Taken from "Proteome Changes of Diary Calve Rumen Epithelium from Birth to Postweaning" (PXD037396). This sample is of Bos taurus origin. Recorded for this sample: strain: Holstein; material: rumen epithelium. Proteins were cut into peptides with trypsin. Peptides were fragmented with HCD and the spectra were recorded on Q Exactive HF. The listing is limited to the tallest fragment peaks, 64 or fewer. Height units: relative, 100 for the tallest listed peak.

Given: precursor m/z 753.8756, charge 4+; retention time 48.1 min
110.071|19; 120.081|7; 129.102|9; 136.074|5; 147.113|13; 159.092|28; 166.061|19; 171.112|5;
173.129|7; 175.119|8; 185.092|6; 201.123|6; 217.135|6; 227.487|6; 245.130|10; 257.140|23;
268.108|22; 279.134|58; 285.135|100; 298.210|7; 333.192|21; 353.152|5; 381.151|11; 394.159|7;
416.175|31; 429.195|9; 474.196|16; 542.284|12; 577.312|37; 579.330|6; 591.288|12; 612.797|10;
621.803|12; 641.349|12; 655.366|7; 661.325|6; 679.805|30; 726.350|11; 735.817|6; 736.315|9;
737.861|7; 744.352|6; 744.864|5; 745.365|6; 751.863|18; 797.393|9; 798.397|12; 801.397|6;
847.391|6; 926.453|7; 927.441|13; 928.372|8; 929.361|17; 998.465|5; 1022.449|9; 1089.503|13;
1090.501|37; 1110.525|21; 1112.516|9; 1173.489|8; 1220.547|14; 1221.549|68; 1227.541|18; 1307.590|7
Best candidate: HQFRPSFPASSPYVTTVGGTSFQNPFR
Assignment confidence: 60%
Also possible: other, probability 40%
Assigned peaks:
imm H 110.071
imm F 120.081
imm Y 136.074
y1 175.119
b11-H2O 2+ 612.797
b11 2+ 621.803
b12-H2O 2+ 661.325
b13 2+ 751.863
b14 2+ 801.397
y10 1110.525